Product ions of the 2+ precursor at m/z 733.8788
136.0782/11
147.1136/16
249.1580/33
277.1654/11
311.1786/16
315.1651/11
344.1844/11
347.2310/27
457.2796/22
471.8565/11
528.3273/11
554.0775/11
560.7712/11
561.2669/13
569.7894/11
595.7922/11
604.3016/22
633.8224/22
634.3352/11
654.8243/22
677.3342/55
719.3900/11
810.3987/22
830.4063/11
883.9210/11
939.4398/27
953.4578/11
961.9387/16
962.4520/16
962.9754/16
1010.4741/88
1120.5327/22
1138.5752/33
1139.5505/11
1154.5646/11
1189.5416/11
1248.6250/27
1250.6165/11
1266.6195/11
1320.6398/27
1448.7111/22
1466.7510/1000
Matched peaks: y1 (147.1136); y3 (347.2310); y7 (810.3987); y8 (939.4398); y9 (1010.4741); y10 (1138.5752); y10++ (569.7894); y11 (1266.6195); y11++ (633.8224); y12++ (677.3342); b4 (457.2796); b10 (1120.5327); b10++ (560.7712); b12 (1320.6398); y10-NH3++ (561.2669); y11-H2O (1248.6250); b11-H2O (1189.5416); precursor (1466.7510); imm(Y) (136.0782)
Top candidate: ISQKAENAYDSIK
Estimated confidence: very high
Alternatives: nothing close
Mods: none; Formula: C63H103N17O23; Precursor mass error: +1.2 ppm; Bond coverage: 8 of 12; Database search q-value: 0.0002; Order taken from the database: N7-D10, S11-I12

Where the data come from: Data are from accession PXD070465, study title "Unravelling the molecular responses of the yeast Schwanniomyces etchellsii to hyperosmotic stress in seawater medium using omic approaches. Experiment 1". Recorded for this sample: organism: Schwanniomyces etchellsii; strain: CECT 11406; material: yeast cells. Digestion of the proteins employed trypsin. Spectrometer: TripleTOF 6600+.